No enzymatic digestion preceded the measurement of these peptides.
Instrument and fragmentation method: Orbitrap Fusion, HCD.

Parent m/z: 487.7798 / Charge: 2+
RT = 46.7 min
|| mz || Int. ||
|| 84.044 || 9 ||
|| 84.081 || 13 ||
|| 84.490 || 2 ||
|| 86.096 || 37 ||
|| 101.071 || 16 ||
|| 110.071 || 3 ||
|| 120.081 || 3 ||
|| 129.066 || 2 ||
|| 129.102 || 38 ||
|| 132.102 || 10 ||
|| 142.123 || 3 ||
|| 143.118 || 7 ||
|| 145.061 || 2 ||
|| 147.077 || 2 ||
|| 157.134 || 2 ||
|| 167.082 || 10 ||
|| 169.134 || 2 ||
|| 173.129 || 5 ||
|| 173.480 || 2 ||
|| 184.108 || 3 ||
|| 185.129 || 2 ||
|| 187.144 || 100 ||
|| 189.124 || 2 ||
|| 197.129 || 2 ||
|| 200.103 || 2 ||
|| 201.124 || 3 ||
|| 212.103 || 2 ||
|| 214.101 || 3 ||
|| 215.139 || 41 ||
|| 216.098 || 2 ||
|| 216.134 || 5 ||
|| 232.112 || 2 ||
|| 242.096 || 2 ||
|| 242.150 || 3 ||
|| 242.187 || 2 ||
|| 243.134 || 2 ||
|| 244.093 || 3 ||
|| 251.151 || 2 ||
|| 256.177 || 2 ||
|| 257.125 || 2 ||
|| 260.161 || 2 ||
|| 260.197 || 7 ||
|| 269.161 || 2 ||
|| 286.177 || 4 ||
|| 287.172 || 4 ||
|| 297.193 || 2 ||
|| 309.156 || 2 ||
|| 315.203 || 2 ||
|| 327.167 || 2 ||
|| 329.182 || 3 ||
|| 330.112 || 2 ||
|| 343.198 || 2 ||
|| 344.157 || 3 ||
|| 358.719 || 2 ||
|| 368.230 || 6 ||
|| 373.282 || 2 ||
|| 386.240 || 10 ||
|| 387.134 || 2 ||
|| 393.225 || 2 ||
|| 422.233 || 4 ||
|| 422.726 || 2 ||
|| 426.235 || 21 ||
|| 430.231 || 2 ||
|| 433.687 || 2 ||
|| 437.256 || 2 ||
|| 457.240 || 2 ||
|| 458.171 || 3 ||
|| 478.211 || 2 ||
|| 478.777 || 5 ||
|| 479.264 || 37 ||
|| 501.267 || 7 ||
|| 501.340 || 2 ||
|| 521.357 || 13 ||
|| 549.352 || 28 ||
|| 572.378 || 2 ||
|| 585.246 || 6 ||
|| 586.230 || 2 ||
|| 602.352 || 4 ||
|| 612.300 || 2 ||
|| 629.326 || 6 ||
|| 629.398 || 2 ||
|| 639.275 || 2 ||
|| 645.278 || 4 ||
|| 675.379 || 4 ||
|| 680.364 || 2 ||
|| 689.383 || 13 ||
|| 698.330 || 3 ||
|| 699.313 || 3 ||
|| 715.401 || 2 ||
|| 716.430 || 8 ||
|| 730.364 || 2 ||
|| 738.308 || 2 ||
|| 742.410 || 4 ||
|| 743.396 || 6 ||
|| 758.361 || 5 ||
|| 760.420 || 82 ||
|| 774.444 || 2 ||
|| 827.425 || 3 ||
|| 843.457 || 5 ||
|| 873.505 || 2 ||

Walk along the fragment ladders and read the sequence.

The precursor sits at m/z 487.7798 with charge 2+, so the neutral mass is 973.545 Da.

y series, C-terminal end first, starting from the mass of water plus a proton (19.018):
y1 132.102: +113.084 = L/I
y2 260.161: +128.059 = Q
y(n) 602.352: +342.191 = possibly R + W (order not shown)
y(n) 689.383: +87.031 = S
y(n) 760.420: +71.037 = A
y(n) 873.505: +113.085 = L/I
Going from the last y ion to the whole peptide (MH+): 101.05 = T

From a start of one proton (1.007), the b ions read from the N-terminal end:
b2 215.139: +214.132 = possibly L/I + T (order not shown)
b3 286.177: +71.038 = A
b(n) 715.401: +429.224 = unidentified residues
b(n) 843.457: +128.056 = Q
Last b ion to MH+ minus water: 113.08 = L/I

These singly charged ions give only part of the sequence: TLAS<gap 342.191>QL. I and L are not distinguished.

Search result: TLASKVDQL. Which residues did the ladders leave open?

342.191 = KVD (calculated 342.190)
Peptide mass: 973.544 Da (calculated).

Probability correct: 99%
Peak identities:
ion	m/z
y1 +L	132.102
y2 +Q	260.161
y5 +KVD	602.352
y6 +S	689.383
y7 +A	760.420
y8 +L	873.505
y8^2	437.256
b2 +TL	215.139
b3 +A	286.177
b7	715.401
b8 +Q	843.457
b8^2	422.233
y2-NH3	243.134
y7-H2O	742.410
y7-NH3	743.396
b2-H2O	197.129
b5-H2O^2	242.150
a2	187.144
precursor-H2O^2	478.777
precursor-NH3^2	479.264
internal LA-CO	157.134
internal LA	185.129
internal DQ-CO	216.098
internal SK	216.134
internal DQ	244.093
internal ASK-H2O	269.161
internal ASK	287.172
internal SKV-H2O	297.193
internal SKV	315.203
internal KVD	343.198
internal ASKV	386.240
internal SKVD	430.231
imm(Q-NH3)	84.044
imm(K-NH3)	84.081
imm(L/I)	86.096
imm(Q)	101.071
Probably mixed in: QMSGAQIKI (2+), giving y2 260.197, y3 373.282, y4 501.340, y5 572.378, y6 629.398, y7 716.430